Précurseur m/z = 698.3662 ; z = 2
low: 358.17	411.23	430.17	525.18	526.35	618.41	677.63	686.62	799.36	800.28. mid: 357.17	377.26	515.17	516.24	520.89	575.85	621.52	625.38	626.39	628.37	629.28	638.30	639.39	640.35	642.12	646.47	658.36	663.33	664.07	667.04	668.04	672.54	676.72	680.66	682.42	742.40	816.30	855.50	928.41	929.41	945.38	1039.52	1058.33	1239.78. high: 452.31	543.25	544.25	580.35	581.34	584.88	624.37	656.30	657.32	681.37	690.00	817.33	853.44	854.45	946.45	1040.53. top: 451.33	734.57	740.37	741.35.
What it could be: {"LDQWLC[+57.0215]EK[+304.2071]": "firm, 99%"}
Mods: carbamidomethylation on C6 and a TMTpro tag on K8
Calculated mass: 1394.7189 Da
Precursor mass error: -0.7 ppm
From protein: Alpha-lactalbumin (LALBA, P00711)
Taxon: Bos taurus
Order not shown by the fragments: L1-Q3
Fragment assignments: 451.33 (y1 +K[+304.2071]), 580.35 (y2 +E), 740.37 (y3 +C[+57.0215]), 853.44 (y4 +L), 1039.52 (y5 +W), 357.17 (b3 +LDQ), 543.25 (b4 +W), 656.30 (b5 +L), 816.30 (b6 +C[+57.0215]), 945.38 (b7 +E), 525.18 (b4-H2O), 638.30 (b5-H2O), 639.39 (b5-NH3), 799.36 (b6-NH3), 928.41 (b7-NH3), 628.37 (a5), 640.35 (b5-NH3 isotope)

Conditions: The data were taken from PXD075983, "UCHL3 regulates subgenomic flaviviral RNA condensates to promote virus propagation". The sample was obtained from Homo sapiens. The study asks which host proteins associate with Zika virus subgenomic flaviviral RNA (sfRNA) during infection. HEK293 cells expressing a BoxB-tagged sfRNA or a control RNA motif together with the BASU biotin ligase were infected with Zika virus or mock-infected, and biotinylated proteins were captured on streptavidin and quantified by isobaric-labelled LC-MS/MS. The sample: strain: HEK293; material: streptavidin pulldown of cell lysate; extract: biotinylated proteins (BASU proximity labelling, streptavidin enrichment); mixed conditions: ZIKV sfRNA-BoxB or control RNA motif, Zika virus or mock infection. The digestion used trypsin. Note that the data were acquired on Q Exactive HF with CID fragmentation. Fragment tolerance: 0.5 m/z.